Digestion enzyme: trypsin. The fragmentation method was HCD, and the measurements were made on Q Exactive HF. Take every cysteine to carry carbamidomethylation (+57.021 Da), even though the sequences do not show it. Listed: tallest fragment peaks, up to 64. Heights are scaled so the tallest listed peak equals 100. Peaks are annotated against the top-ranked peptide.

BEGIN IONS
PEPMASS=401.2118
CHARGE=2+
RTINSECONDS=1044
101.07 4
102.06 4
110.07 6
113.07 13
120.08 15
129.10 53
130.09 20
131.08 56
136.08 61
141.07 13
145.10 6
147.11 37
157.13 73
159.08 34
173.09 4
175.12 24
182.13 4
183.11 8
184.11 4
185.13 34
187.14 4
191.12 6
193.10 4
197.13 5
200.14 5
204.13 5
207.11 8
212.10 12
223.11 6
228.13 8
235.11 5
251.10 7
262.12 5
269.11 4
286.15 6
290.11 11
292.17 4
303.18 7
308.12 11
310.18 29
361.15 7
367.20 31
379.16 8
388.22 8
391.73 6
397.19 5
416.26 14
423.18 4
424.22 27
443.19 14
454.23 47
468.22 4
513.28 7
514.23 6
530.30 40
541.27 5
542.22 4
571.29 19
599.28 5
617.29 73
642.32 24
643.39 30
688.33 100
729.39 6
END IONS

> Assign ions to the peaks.
ion	m/z
y1-18	129.10
y1-17	130.09
immonium Y	136.08
y1	147.11
a2	157.13
b2	185.13
int(AY-28)	207.11
int(YS-28)	223.11
int(AY)	235.11
int(YS)	251.10
int(YSG-18)	290.11
y2-18	292.17
int(YSG)	308.12
y2	310.18
y3	367.20
int(AYSG)	379.16
y4	454.23
y5-18	599.28
y5	617.29
y6	688.33

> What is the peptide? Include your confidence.
IAYSGYK (0.99)